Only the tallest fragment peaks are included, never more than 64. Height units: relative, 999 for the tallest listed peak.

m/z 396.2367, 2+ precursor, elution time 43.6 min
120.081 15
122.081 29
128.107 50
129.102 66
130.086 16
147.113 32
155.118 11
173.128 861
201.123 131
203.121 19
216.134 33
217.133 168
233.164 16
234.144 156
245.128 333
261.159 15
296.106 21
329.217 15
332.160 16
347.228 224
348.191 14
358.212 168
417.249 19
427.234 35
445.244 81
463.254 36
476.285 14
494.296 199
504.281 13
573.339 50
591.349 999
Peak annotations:
120.081  imm(F)
129.102  y1-H2O
130.086  y1-NH3
147.113  y1
173.128  a2
201.123  b2
216.134  y2-H2O
217.133  int. PF-CO
233.164  int. FL-CO
234.144  y2
245.128  int. PF
261.159  int. FL
329.217  y3-H2O
347.228  y3
348.191  int. FLS
358.212  int. PFL
417.249  a4
427.234  b4-H2O
445.244  b4
476.285  y4-H2O
494.296  y4
573.339  y5-H2O
591.349  y5
Peptide call: TVPFLSK
Assignment confidence: confident
Other possibilities: nothing close
Modified residues: none; Explained intensity: 95%; Bonds covered: 5 of 6; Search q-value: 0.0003; Taxon: Staphylococcus aureus; Measured neutral mass: 790.459 Da

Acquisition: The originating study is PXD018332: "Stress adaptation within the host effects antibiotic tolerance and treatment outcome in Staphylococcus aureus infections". Source organism: Staphylococcus aureus. Sample details: extract: insoluble protein fraction, trypsin digest. Enzymatic digestion was performed using trypsin. Spectra were acquired on Q Exactive.